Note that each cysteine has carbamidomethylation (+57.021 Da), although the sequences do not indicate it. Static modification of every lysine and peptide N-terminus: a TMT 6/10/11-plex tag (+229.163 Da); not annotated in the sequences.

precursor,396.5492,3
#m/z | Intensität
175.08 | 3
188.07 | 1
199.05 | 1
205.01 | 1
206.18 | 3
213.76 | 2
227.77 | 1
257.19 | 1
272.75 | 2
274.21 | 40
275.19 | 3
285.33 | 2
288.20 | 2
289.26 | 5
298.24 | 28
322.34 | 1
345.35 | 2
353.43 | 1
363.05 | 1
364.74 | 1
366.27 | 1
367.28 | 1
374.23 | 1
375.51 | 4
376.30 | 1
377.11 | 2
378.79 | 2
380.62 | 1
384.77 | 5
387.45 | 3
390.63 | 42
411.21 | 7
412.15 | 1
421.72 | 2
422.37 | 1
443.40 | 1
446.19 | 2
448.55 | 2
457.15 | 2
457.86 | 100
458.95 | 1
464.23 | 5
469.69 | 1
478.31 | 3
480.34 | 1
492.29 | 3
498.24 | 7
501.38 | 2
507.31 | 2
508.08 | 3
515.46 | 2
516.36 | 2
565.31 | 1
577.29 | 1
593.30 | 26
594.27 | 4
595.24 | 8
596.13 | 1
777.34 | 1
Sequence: FSEPSHVR 99%
Backbone bonds with an ion: 7 of 7
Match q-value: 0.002
From protein: Enoyl-[acyl-carrier-protein] reductase, mitochondrial (Mecr, Q9Z311)
Residues: 37-44
Residues whose order the peaks leave open: none
Fragment assignments:
| m/z | ion |
|---|---|
| 175.08 | y1+ |
| 206.18 | y3++ |
| 274.21 | y2+ |
| 298.24 | y5++ |
| 377.11 | b1+ |
| 390.63 | prec-H2O+++ |
| 411.21 | y3+ |
| 412.15 | y3+ M+1 |
| 446.19 | b2-H2O+ |
| 457.86 | b6++ |
| 464.23 | b2+ |
| 498.24 | y4+ |
| 507.31 | b7++ |
| 593.30 | b3+ |
| 594.27 | b3+ M+1 |
| 595.24 | y5+ |
| 596.13 | y5+ M+1 |

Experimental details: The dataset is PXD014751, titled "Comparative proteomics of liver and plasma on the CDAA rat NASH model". Source organism: Rattus norvegicus. Sample details: strain: Han Wistar (RjHan:WI); time: 12 weeks on diet; diet: CDAA and CSAA animals mixed in one TMT plex. The proteins underwent trypsin digestion. Setup: Orbitrap Fusion Lumos, CID. Expect fragment mass errors of up to 0.5 m/z.